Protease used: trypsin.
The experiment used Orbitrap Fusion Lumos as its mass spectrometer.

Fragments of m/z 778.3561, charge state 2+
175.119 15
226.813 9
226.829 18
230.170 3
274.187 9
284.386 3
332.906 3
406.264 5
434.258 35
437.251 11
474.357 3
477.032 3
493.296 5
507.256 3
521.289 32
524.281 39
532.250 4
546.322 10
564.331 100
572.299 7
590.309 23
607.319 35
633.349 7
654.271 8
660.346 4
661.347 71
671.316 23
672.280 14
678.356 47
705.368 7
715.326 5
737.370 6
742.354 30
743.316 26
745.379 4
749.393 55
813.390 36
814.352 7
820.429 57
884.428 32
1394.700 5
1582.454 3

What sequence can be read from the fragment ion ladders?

Precursor: m/z 778.3561; charge: 2+; neutral mass: 1554.698 Da.

Here is the y series, read from the C-terminus and starting from water plus a proton (19.018):
y1 175.119: +156.101 = R
y2 274.187: +99.068 = V
y3 437.251: +163.064 = Y
y4 524.281: +87.030 = S
y5 671.316: +147.035 = M(+15.99)
y6 742.354: +71.038 = A
y7 813.390: +71.036 = A
y8 884.428: +71.038 = A
From the final y ion to the full peptide (MH+): 671.28 = an unassigned stretch

The b series goes from the N-terminus, and its starting value is a proton (1.007):
b1 434.258: +433.251 = E with the terminal +304.21
b2 521.289: +87.031 = S
b3 672.280: +150.991 = C(+47.98)
b4 743.316: +71.036 = A
b5 814.352: +71.036 = A

Result: [TMTpro]-ESC[Trioxidation]AAAM[Oxidation]SYVR, 1554.698 Da (calculated).

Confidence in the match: probable
Explained peaks:
- y1, 175.12
- y2, 274.19
- y3, 437.25
- y4, 524.28
- y5, 671.32
- y6, 742.35
- y7, 813.39
- y8, 884.43
- b1, 434.26
- b2, 521.29
- b3, 672.28
- b4, 743.32
- b5, 814.35
- y4-NH3, 507.26
- y5-CH4SO, 607.32
- y6-CH4SO, 678.36
- y7-CH4SO, 749.39
- y8-CH4SO, 820.43
- b3-H2O, 654.27
- a1, 406.26
- a2, 493.30
- a4, 715.33